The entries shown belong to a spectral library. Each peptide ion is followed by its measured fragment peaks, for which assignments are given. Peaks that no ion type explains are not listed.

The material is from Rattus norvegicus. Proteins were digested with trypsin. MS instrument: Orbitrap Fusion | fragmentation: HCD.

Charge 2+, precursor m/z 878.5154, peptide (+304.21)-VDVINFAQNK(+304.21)
<pre>
519.310 / 100 = b2,
305.214 / 92 = whole tag,
451.320 / 80 = y1,
618.378 / 71 = b3,
404.283 / 54 = b1,
731.463 / 35 = b4,
376.288 / 32 = a1,
565.363 / 32 = y2,
845.505 / 31 = b5,
764.458 / 24 = y4,
693.422 / 24 = y3,
993.573 / 18 = b6 13C,
992.573 / 18 = b6,
1025.571 / 16 = y6,
676.396 / 12 = y3-NH3,
703.466 / 11 = a4,
120.081 / 10 = immonium F,
590.384 / 9 = a3,
911.524 / 9 = y5,
1063.610 / 6 = b7
</pre>
Est. probability: 99%